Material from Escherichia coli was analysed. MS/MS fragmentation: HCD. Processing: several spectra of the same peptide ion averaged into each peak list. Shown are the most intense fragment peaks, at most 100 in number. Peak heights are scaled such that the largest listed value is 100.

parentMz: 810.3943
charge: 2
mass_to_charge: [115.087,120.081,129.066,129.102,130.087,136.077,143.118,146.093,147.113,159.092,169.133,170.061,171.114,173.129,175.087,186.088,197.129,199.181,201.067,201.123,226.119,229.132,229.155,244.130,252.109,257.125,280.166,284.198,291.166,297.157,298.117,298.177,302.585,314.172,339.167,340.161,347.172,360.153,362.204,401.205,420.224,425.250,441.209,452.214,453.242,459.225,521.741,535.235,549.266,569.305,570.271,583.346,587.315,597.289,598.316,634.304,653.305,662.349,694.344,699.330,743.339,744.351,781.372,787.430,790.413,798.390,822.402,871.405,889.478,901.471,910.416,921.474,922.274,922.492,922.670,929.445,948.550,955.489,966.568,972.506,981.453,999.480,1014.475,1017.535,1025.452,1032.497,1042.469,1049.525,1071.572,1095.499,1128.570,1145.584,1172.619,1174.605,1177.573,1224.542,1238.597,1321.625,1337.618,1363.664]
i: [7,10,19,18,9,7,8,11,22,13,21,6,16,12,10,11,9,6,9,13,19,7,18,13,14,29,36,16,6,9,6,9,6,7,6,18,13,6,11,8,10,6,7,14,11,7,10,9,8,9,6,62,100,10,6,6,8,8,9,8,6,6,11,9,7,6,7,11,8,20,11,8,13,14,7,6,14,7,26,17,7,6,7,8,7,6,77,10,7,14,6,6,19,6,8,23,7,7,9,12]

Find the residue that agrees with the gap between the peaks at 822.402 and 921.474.
Delta = 99.072; match: valine (V) (residue mass 99.068).

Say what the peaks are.
257.125: b(3)+, 147.113: y(1)+, 129.066: b(2)+, 129.102: y(1)-H2O+, 452.214: y(3)+, 347.172: y(2)-H2O+, 159.092: W immonium, 1363.664: y(10)+, 781.372: b(7)-NH3+, 1049.525: y(8)+, 694.344: y(5)+, 130.087: y(1)-NH3+, 699.330: b(6)+, 921.474: y(7)+, 1177.573: y(9)+, 822.402: y(6)+, 1238.597: b(11)-NH3+, 229.132: a(3)+, 1032.497: y(8)-NH3+, 798.390: b(7)+

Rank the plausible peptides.
AGQWQQVQLESW(diox)K
Match probability: 0.85
Other contenders: AGQW(diox)QQVQLESWK (prob. 0.10)
Same sequence; the site is what is uncertain.

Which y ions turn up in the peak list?
y1, y3, y5, y6, y7, y8, y9 and y10.

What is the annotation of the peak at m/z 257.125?
The peak at m/z 257.125 is the ion b(3)+, which here means the first 3 residues (AGQ), charge 1+.